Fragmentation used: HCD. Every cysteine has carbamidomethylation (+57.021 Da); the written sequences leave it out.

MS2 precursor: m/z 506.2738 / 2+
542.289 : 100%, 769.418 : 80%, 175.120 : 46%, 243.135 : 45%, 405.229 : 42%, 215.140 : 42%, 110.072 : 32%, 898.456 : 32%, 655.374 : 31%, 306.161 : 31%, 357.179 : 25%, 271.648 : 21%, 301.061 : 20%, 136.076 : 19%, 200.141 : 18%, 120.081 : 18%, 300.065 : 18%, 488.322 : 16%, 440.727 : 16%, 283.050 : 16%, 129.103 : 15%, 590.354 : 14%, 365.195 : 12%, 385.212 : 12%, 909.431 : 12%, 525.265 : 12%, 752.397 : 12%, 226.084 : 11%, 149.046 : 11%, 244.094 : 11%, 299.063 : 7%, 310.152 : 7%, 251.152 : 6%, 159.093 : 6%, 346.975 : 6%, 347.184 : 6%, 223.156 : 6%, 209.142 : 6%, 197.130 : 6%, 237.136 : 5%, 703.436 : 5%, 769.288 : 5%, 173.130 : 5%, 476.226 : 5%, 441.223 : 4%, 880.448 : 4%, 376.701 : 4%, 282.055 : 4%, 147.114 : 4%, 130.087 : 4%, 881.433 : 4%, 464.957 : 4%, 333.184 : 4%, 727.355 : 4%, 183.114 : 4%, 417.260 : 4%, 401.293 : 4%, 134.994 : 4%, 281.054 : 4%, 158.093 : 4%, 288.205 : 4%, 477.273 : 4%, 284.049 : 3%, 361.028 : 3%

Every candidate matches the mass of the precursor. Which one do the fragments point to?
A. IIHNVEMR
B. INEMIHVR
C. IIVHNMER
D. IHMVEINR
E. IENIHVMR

IENIHVMR, listed as E. Matched b and y ions: 3 for A, 4 for B, 2 for C, 3 for D and 11 for E.

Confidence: firm
Annotated peaks:
immonium H: 110.072
y1-NH3+: 158.093
y1+: 175.120
int(HV-CO): 209.142
a2+: 215.140
int(IH-CO): 223.156
int(EN-H2O): 226.084
int(HV): 237.136
b2+: 243.135
int(EN): 244.094
int(IH): 251.152
y4++: 271.648
y2+: 306.161
b3+: 357.179
int(NIH): 365.195
y6-NH3++: 376.701
y6++: 385.212
y3+: 405.229
y7-H2O++: 440.727
y7-NH3++: 441.223
y4-NH3+: 525.265
y4+: 542.289
y5+: 655.374
y6-NH3+: 752.397
y6+: 769.418
y7-H2O+: 880.448
y7-NH3+: 881.433
y7+: 898.456